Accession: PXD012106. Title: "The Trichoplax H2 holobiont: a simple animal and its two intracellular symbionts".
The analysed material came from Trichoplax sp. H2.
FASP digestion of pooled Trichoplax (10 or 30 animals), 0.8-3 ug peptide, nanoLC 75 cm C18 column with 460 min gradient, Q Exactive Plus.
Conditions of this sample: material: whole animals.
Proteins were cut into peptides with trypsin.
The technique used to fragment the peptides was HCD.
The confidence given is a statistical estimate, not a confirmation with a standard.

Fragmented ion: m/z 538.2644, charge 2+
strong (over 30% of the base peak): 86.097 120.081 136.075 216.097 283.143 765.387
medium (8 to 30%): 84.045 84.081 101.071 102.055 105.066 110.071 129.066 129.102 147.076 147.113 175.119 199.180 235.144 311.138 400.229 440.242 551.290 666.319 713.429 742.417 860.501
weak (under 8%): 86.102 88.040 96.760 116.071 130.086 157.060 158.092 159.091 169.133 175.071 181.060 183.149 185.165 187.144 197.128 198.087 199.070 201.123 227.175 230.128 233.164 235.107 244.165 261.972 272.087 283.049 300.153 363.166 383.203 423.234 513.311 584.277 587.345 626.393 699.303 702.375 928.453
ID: FYVDQFTR
Reliability: confident, 99%
Elemental formula: C51H70N12O14
Calculated monoisotopic mass: 1074.5134 Da
Error: +0.7 ppm
Backbone bonds with an ion: 6 of 7
Source protein: AB hydrolase-1 domain-containing protein (TRIADDRAFT_64238, B3S705)
Position in protein: 457-464
Measured neutral mass: 1074.514 Da
Residues the ladder does not order: F6-T7
Explained peaks: 175.12 (y1), 423.23 (y3), 551.29 (y4), 666.32 (y5), 765.39 (y6), 928.45 (y7), 311.14 (b2), 158.09 (y1-NH3), 283.14 (a2), 84.05 (immonium Q-NH3), 88.04 (immonium D), 101.07 (immonium Q), 120.08 (immonium F), 136.08 (immonium Y)